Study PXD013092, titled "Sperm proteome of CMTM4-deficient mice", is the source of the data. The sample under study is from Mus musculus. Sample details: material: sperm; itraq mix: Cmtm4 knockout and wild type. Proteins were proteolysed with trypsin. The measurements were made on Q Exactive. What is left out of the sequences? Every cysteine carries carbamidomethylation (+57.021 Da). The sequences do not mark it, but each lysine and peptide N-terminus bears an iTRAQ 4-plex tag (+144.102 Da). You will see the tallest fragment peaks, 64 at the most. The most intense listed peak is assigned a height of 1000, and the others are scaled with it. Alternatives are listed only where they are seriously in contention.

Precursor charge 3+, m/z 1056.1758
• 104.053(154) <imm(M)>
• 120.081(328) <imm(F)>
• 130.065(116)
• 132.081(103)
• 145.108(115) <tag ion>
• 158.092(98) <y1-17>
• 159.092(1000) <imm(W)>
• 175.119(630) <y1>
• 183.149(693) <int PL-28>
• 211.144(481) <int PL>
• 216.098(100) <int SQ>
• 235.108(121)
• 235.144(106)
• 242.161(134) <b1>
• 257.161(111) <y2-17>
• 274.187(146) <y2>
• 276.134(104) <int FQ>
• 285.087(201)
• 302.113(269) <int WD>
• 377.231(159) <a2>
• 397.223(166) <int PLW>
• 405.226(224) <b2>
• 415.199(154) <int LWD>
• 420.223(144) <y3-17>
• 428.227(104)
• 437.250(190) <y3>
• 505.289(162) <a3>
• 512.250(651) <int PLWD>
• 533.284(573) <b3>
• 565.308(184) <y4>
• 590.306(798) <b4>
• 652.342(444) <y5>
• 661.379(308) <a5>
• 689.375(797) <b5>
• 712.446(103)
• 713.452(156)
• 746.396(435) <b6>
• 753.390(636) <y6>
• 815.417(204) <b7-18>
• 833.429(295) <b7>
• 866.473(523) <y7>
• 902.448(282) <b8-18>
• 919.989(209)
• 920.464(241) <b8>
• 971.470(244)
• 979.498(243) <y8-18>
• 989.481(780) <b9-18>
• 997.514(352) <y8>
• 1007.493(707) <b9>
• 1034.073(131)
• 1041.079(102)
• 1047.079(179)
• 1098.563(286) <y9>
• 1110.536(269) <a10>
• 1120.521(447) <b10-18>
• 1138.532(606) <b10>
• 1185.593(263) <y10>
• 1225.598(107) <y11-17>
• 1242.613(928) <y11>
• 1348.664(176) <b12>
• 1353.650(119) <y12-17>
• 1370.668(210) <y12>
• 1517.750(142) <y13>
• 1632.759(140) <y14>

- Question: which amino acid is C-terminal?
  Arginine, symbol R.

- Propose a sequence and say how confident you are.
    PYQGVGSSSMPLWDFQGSTMLTSQYVR, 0.99

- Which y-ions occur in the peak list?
  y1, y2, y3, y4, y5, y6, y7, y8, y9, y10, y11, y12, y13 and y14.

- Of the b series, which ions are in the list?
  b1, b2, b3, b4, b5, b6, b7, b8, b9, b10 and b12.

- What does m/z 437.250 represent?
  The peak at m/z 437.250 is y3: the last 3 residues (YVR), charge 1+.

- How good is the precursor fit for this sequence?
  Calculated m/z 1056.1747 implies an error of +1.1 ppm.